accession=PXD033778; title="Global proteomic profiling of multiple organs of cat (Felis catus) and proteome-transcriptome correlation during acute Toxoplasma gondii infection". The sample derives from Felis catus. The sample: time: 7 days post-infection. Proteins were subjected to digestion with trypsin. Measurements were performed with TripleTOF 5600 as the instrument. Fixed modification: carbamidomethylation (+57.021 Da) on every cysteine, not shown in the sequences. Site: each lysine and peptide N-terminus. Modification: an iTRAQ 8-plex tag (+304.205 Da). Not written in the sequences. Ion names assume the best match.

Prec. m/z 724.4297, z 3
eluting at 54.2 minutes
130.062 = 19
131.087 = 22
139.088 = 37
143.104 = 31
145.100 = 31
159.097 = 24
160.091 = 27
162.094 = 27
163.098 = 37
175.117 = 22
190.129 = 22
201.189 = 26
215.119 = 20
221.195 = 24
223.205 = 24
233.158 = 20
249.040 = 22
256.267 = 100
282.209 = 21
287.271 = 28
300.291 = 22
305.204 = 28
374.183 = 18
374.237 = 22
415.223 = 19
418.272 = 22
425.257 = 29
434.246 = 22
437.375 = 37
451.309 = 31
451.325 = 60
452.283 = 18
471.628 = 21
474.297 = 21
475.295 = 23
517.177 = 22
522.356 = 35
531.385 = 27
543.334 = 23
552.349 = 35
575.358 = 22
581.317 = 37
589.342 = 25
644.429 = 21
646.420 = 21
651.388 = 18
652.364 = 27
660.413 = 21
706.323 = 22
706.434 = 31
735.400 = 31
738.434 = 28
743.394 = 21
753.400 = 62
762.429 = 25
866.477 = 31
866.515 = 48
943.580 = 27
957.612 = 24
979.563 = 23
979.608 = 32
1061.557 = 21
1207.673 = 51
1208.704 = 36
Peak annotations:
434.246  b1
451.325  y1
474.297  y6-NH3++
522.356  y2
581.317  b2
651.388  y3
652.364  b3
735.400  b4-H2O
738.434  y4
753.400  b4
866.477  b5
979.563  b6
1207.673  b8
Best hit: EFATLIIDILSEAK, probability 99%
Share of listed intensity explained: 24%; From protein: Arf-GAP domain-containing protein (GIT1, A0ABI8ABX5); Stretches of unproven order: I7-D8